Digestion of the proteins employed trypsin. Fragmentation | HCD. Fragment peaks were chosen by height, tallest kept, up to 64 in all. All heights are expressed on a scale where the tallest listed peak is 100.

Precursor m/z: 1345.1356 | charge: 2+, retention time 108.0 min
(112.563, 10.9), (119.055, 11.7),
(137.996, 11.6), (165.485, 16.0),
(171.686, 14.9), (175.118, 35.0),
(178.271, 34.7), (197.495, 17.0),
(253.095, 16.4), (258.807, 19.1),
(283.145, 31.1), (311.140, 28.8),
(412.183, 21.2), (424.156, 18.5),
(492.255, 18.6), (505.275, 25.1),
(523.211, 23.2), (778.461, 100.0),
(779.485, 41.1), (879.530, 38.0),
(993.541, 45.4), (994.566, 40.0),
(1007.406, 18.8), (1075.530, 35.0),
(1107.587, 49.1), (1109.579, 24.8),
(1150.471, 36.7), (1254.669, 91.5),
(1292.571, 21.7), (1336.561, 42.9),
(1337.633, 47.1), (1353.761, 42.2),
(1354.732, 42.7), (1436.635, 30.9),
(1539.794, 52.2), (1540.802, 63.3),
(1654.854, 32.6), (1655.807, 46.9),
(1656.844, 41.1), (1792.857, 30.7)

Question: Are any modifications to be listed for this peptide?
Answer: No reportable modification.

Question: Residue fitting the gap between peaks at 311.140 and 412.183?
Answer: The difference is 101.043, which corresponds to threonine (T), residue mass 101.048.

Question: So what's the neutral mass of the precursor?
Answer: By the relation M = (m/z − 1.00728) × 2, M is 2688.257 Da.

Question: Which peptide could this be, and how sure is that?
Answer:
  FYTEWGNHDWVFNNTPVFFLR: 99%

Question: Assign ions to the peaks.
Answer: 175.12 is y(1); 253.10 is int. HD; 283.15 is a(2); 311.14 is b(2); 412.18 is b(3); 424.16 is int. GNHD; 523.21 is b(4)-18; 778.46 is y(6); 993.54 is y(8); 1107.59 is y(9); 1150.47 is b(9); 1254.67 is y(10); 1336.56 is b(10); 1539.79 is y(12); 1540.80 is y(12) 13C; 1654.85 is y(13)

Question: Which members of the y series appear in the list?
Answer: y1, y6, y8, y9, y10, y12 and y13.